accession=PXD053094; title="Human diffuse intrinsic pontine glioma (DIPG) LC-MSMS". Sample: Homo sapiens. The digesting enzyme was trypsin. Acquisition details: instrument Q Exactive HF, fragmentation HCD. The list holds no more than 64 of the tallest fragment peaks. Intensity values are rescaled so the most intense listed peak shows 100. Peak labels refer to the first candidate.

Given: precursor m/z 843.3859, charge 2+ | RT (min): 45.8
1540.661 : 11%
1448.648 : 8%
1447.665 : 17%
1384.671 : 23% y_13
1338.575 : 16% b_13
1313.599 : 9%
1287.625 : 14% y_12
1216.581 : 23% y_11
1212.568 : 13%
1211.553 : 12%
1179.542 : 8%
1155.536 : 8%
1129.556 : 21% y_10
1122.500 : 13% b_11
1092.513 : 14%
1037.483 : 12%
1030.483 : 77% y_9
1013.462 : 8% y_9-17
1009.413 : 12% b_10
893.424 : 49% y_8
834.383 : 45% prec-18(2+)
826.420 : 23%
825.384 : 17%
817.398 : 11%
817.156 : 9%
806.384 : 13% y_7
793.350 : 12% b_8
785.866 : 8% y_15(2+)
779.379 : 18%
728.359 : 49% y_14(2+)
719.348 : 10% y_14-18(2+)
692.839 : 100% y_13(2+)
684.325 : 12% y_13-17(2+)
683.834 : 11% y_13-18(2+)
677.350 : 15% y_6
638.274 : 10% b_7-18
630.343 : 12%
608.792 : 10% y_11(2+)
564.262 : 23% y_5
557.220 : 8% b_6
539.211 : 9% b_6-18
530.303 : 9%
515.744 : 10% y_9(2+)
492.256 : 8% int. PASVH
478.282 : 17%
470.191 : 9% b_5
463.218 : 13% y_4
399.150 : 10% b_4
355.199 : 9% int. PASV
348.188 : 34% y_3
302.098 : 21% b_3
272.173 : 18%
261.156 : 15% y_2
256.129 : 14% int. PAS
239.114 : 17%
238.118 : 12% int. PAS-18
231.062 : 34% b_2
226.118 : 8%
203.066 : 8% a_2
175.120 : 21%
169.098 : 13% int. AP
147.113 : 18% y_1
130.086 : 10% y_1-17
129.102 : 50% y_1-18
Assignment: DDAPASVHSEITDSNK
Certainty: 0.99
Theoretical neutral mass: 1684.7540 Da | Error: +1.9 ppm | Matched intensity: 75% | Backbone bonds with an ion: 15 of 15 | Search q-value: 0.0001 | Precursor neutral mass: 1684.757 Da | Order not fixed by the main ion series: none